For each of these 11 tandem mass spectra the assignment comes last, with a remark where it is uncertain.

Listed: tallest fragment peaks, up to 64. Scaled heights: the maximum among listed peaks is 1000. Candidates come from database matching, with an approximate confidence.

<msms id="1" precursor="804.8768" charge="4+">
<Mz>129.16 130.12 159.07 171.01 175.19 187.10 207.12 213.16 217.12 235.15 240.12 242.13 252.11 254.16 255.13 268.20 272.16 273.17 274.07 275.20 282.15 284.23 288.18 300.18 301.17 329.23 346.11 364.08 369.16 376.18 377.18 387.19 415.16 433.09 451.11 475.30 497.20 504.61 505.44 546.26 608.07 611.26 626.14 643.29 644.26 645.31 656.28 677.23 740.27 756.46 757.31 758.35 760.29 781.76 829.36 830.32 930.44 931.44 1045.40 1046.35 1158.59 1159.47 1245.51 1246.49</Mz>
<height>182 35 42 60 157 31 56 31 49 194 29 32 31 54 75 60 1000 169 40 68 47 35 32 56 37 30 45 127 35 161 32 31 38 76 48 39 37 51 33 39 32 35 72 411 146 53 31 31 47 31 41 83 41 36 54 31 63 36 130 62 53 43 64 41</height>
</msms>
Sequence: [-17.0265]-QTFERLVDVICEKMS[+79.9663]ESLDTADPAVTGAK
Estimated probability: 0.60
Other candidates: [-17.0265]-QTFERLVDVICEKMSES[+79.9663]LDTADPAVTGAK, probability 0.35
The peaks do not settle the modification site.
Assigned peaks (best match):
mz,ion
129.16,y1-18 or y3-18^2
213.16,b2
275.20,y3
376.18,y4
377.18,y4 13C
415.16,y9^2
475.30,y5
546.26,y6
643.29,y7
644.26,y7 13C
758.35,y8 or b6
930.44,y10
931.44,y10 13C
1045.40,y11
1046.35,y11 13C
1158.59,y12
1159.47,y12 13C
1245.51,y13
1246.49,y13 13C

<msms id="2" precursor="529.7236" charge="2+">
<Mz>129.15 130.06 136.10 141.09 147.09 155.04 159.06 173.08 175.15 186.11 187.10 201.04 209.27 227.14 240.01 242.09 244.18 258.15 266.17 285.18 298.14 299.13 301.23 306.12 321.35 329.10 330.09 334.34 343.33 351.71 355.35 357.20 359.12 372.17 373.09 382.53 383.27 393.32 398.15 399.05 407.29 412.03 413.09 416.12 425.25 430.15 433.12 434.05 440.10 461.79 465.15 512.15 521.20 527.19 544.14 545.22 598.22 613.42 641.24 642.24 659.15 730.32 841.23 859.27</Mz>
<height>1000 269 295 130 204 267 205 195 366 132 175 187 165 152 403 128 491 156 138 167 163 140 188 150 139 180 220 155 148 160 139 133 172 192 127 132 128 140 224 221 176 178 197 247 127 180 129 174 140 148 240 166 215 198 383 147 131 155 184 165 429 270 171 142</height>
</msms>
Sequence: AQEATLCS[+79.9663]R
Estimated probability: 0.45
Other candidates: KAEEMGGT[+79.9663]R, probability 0.20; AQEAT[+79.9663]LCSR, probability 0.05; none of these, probability 0.30
Assigned peaks (best match):
mz,ion
175.15,y1
244.18,y2-98
301.23,a3
329.10,b3
659.15,y5
730.32,y6
859.27,y7

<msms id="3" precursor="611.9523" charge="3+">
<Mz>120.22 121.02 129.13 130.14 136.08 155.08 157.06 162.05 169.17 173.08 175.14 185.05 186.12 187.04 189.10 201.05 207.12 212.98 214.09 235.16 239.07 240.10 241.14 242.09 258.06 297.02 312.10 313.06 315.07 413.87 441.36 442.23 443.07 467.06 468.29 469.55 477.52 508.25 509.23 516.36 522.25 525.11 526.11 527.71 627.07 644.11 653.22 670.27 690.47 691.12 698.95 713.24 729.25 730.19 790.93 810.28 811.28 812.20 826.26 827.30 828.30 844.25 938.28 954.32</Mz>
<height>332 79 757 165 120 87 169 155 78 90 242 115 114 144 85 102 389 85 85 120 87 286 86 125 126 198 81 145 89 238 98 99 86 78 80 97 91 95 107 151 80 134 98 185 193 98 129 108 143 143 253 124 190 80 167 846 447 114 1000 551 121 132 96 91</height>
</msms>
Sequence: no confident match

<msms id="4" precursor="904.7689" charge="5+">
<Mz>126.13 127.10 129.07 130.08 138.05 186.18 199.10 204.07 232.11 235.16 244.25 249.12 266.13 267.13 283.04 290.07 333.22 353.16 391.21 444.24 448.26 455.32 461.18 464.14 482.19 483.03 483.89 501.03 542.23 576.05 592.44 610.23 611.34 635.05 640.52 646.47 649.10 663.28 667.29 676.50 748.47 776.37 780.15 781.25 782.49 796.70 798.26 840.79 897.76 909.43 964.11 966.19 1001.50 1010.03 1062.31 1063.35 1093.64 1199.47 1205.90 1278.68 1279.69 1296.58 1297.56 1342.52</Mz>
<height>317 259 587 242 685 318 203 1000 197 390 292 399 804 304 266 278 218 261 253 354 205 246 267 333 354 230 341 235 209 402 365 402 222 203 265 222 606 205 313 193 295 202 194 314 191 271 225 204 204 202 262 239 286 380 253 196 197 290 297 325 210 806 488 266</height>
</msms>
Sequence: no confident match

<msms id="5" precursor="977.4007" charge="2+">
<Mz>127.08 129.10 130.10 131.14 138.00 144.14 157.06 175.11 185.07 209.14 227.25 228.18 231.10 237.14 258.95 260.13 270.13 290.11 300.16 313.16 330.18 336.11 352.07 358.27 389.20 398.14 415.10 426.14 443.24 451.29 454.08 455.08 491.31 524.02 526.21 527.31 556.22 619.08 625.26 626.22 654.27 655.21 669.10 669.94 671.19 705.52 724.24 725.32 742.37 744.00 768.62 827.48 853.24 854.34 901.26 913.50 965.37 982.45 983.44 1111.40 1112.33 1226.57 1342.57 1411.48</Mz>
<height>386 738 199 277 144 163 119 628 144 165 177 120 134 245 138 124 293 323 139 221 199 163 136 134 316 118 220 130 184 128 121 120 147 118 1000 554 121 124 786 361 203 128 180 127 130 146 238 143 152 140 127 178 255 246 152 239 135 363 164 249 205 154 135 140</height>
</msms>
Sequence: unidentified

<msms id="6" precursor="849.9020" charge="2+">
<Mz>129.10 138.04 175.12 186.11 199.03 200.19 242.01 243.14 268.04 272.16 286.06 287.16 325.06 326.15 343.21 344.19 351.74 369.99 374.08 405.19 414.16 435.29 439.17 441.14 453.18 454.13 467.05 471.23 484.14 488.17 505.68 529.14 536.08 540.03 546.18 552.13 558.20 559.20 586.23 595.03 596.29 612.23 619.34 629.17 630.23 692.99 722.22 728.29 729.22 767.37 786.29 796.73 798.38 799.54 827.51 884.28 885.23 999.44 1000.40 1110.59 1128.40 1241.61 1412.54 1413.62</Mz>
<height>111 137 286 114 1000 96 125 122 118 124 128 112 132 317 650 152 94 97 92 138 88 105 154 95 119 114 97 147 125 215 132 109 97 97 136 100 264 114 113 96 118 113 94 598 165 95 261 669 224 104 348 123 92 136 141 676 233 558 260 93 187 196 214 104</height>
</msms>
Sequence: VVGSSKESGADKPET[+79.9663]K
Estimated probability: 0.85
Other candidates: none of these, probability 0.15
Mods: phosphorylation on T15; Chemical formula: C67H116N19O30P; Matched intensity: 44%
Assigned peaks:
mz,ion
129.10,y1-18
199.03,b2
325.06,b4-18
343.21,b4
414.16,y8-98^2
439.17,y3-18
536.08,y4-18
558.20,b6
559.20,b6 13C
586.23,y11-98^2
722.22,y13^2
728.29,b15-98^2
827.51,y8-98
884.28,b10-18
885.23,b10-18 13C
999.44,b11-18
1128.40,b12-17

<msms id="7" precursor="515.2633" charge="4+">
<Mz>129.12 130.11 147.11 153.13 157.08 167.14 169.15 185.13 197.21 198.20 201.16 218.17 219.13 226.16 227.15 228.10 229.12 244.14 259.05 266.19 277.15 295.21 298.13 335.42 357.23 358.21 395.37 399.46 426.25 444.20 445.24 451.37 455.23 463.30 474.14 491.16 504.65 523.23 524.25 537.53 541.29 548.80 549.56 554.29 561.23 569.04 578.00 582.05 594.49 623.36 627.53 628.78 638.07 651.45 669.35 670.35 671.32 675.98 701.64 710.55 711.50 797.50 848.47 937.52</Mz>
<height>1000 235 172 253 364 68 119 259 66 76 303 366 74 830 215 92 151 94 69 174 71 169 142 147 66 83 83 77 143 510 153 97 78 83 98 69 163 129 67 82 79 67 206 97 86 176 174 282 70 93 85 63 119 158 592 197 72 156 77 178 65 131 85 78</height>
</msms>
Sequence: SPMPKS[+79.9663]PVEEVKPKPEAK
Estimated probability: 0.90
Mods: phosphorylation on S6; Chemical formula: C88H149N22O30PS; Matched intensity: 51%
Assigned peaks:
mz,ion
129.12,y1-18
147.11,y1
157.08,a2
167.14,b2-18
185.13,b2
201.16,y2-17
218.17,y2
298.13,b3-18
335.42,y6^2
399.46,y7^2
426.25,y4-18
444.20,y4
445.24,y4 13C
523.23,b5-18
541.29,b5
554.29,y5-18
578.00,y10^2
627.53,y11^2
669.35,y6
670.35,y6 13C
675.98,y12^2
710.55,y13-98^2
797.50,y7

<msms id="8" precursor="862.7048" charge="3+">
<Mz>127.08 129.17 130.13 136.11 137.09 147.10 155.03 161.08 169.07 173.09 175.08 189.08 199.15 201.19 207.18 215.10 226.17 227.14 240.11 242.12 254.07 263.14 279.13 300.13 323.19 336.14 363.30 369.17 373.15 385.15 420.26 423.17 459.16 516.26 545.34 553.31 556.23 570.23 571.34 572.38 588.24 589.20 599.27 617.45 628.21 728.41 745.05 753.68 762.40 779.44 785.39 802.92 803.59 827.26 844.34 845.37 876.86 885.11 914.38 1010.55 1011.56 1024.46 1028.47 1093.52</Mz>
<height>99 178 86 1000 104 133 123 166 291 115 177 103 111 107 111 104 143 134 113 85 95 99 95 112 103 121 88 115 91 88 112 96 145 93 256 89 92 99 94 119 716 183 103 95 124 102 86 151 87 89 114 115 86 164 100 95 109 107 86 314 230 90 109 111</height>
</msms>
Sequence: GMYDGPVFDLT[+79.9663]TTPKGGT[+79.9663]PAGSTR
Estimated probability: 0.30
Other candidates: GMYDGPVFDLTTT[+79.9663]PKGGT[+79.9663]PAGSTR, probability 0.25; GMYDGPVFDLTT[+79.9663]TPKGGT[+79.9663]PAGSTR, probability 0.20; GMYDGPVFDLT[+79.9663]TT[+79.9663]PKGGTPAGSTR, probability 0.10
The peaks do not settle the modification site.
Assigned peaks (best match):
mz,ion
136.11,Y immonium
161.08,a2
175.08,y1
189.08,b2
363.30,y3
420.26,y4
570.23,y6-18
588.24,y6
589.20,y6 13C
728.41,y8-98
779.44,b14-18^2
785.39,y9-98
802.92,y15^2
885.11,y17-98^2
1010.55,y11-98

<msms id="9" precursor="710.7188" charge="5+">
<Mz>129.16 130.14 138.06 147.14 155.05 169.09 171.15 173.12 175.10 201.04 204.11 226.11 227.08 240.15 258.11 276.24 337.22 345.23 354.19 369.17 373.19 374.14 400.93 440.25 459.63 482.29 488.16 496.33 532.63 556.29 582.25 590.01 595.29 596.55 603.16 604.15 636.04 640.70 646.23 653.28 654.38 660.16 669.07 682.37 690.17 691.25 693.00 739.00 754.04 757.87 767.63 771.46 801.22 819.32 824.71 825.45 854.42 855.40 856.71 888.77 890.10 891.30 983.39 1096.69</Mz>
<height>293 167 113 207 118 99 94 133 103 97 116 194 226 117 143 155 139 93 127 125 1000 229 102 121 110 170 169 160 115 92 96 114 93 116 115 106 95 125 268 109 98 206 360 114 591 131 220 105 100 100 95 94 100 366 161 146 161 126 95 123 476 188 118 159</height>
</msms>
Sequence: no confident match

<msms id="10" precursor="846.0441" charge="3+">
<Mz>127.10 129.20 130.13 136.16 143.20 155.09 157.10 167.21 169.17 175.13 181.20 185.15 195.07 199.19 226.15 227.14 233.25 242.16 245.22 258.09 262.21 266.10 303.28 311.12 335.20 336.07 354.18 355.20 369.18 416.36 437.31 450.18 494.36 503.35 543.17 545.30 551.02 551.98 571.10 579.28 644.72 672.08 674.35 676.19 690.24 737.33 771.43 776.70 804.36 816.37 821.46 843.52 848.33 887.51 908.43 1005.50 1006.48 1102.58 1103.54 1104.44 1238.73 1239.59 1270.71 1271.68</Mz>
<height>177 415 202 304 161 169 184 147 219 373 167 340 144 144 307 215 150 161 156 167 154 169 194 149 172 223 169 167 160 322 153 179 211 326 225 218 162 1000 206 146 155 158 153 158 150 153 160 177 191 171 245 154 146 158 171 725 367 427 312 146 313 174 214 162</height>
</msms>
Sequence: GPES[+79.9663]PQKTPPS[+79.9663]PAPPSFEEQLR
Estimated probability: 0.55
Other candidates: GPESPQKT[+79.9663]PPS[+79.9663]PAPPSFEEQLR, probability 0.25; GPES[+79.9663]PQKT[+79.9663]PPSPAPPSFEEQLR, probability 0.15
The peaks do not settle the modification site.
Assigned peaks (best match):
mz,ion
127.10,a2
155.09,b2
157.10,y1-18
175.13,y1
266.10,b3-18
354.18,b7-98^2
416.36,y3
450.18,b5-98
503.35,y8^2
545.30,y4
551.98,y9^2
674.35,y5
676.19,b6
804.36,b7
816.37,y14^2
821.46,y6
908.43,y7
1005.50,y8
1006.48,y8 13C
1102.58,y9
1103.54,y9 13C
1270.71,y11
1271.68,y11 13C

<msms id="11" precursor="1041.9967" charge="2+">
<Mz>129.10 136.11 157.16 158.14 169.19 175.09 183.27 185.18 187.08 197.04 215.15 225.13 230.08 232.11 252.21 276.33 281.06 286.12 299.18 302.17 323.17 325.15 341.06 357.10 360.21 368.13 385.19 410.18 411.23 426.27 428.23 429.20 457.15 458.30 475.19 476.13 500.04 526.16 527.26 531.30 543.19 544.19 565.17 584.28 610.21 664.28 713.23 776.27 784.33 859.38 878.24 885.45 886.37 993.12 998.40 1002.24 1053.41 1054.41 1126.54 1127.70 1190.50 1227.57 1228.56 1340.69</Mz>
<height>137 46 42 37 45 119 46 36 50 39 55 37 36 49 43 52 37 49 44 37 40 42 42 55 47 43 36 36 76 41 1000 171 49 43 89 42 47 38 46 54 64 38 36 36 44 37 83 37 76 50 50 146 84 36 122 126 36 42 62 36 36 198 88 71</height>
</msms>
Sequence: KACGDS[+79.9663]TLTQITAGLDPVGR
Estimated probability: 0.60
Other candidates: KACGDST[+79.9663]LTQITAGLDPVGR, probability 0.35
The peaks do not settle the modification site.
Assigned peaks (best match):
mz,ion
175.09,y1
232.11,y2
286.12,b3-17
360.21,b4
410.18,y4-18
411.23,y4-17
428.23,y4
429.20,y4 13C
457.15,b5-18
475.19,b5
526.16,y5-17
543.19,y5
544.19,b6-98
713.23,y7
784.33,y8
859.38,b9-98
885.45,y9
886.37,y9 13C
998.40,y10
1126.54,y11
1127.70,y11 13C
1227.57,y12
1228.56,y12 13C
1340.69,y13

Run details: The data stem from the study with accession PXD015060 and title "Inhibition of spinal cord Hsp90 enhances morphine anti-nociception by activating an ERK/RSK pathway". Taxonomy: Mus musculus. Instrument: Orbitrap Fusion Lumos. Fragment m/z values are accurate only to about 0.5.